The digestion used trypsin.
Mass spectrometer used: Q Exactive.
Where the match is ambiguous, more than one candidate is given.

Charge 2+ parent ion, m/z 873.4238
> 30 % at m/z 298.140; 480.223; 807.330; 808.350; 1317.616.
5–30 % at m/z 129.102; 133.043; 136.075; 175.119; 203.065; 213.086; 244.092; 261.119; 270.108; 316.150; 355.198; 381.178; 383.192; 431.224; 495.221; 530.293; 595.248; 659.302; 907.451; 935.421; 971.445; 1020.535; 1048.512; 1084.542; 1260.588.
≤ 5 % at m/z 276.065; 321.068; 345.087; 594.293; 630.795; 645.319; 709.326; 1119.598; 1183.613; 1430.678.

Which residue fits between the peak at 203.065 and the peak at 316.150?
The peaks are 113.085 apart, matching leucine or isoleucine (L/I) with residue mass 113.084.

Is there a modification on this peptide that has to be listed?
The answer is no.

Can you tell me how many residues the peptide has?
It contains 16 residues.

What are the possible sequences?
DSLLGPDIKPDDSMSR [99%]

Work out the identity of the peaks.
175.119 -> y1; 203.065 -> b2; 213.086 -> internal PD; 270.108 -> internal GPD; 298.140 -> b3-H2O; 316.150 -> b3; 383.192 -> internal LGPD; 480.223 -> y4; 595.248 -> y5; 630.795 -> y11²⁺; 659.302 -> y12²⁺; 807.330 -> y7; 935.421 -> y8; 1048.512 -> y9; 1260.588 -> y11; 1317.616 -> y12; 1430.678 -> y13
Another precursor seems to contribute: GADC[Carbamidomethyl]C[Carbamidomethyl]VLVYDVNSM[Oxidation]K, 2+, precursor 873.88. Ions: 244.092 -> b3; 381.178 -> y3; 495.221 -> y4; 594.293 -> y5; 971.445 -> y8